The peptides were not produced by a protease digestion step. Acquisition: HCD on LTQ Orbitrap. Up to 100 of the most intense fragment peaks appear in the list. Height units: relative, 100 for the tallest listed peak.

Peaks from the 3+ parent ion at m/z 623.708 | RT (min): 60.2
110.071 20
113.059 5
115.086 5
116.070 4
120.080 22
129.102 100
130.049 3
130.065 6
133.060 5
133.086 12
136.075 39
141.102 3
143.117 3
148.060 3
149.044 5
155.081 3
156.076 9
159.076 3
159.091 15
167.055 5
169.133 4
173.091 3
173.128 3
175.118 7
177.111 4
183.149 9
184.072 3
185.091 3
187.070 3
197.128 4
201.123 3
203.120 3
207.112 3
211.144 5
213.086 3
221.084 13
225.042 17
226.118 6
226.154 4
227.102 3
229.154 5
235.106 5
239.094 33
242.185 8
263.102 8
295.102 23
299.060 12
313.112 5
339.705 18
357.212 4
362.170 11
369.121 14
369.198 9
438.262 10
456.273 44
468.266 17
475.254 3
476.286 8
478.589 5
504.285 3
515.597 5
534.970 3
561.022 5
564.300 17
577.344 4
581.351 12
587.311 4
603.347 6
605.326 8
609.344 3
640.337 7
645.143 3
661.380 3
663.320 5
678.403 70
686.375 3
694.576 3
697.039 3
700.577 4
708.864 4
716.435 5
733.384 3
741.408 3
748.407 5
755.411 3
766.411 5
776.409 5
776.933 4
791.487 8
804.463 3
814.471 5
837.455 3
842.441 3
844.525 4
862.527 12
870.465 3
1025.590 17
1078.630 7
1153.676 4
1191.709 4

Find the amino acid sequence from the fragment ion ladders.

The precursor appears at m/z 623.708 with charge 3+; its neutral mass is 1868.102 Da.

The y-ion series, read from the C-terminus, with a start of 19.018 (water plus a proton):
y1 175.118: +156.100 = R
y3 369.198: +194.080 = a mass that would fit G + H
y4 468.266: +99.068 = V
y5 581.351: +113.085 = L/I
y6 678.403: +97.052 = P
y7 791.487: +113.084 = L/I
y8 862.527: +71.040 = A
y9 1025.590: +163.063 = Y
y10 1153.676: +128.086 = K
The last y ion falls 715.43 short of MH+, which corresponds to a stretch that the mass alone does not identify

b ladder, read from the N-terminal end, beginning with a proton (1.007):
b2 242.185: +241.178 = a mass that would fit K + L/I
b3 357.212: +115.027 = D
b4 504.285: +147.073 = F
b5 603.347: +99.062 = V
b6 716.435: +113.088 = L/I
b7 844.525: +128.090 = K
b9 1078.630: +234.105 = a mass that would fit A + Y, or F + S, or H + P
b10 1191.709: +113.079 = L/I

Combined: {241.178}DFVLKYALPLV{194.080}R. These steps give only the mass of each gap. Read L as L or I.

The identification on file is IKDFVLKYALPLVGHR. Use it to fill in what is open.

- IK: calculated 241.179, observed 241.178
- GH: calculated 194.080, observed 194.080
Peptide mass: 1868.104 Da (calculated).

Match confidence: 0.99
Fragment matches:
- Imm-H, 110.071
- Imm-F, 120.080
- Imm-Y, 136.075
- y1, 175.118
- b2, 242.185
- y6++, 339.705
- b3, 357.212
- int DFV, 362.170
- y3, 369.198
- y4, 468.266
- int DFVL, 475.254
- a4, 476.286
- b4, 504.285
- y10++, 577.344
- y5, 581.351
- b5, 603.347
- y6-NH3, 661.380
- y6, 678.403
- b6, 716.435
- y7, 791.487
- y14++, 814.471
- b7, 844.525
- y8, 862.527
- y9, 1025.590
- b9, 1078.630
- y10, 1153.676
- b10, 1191.709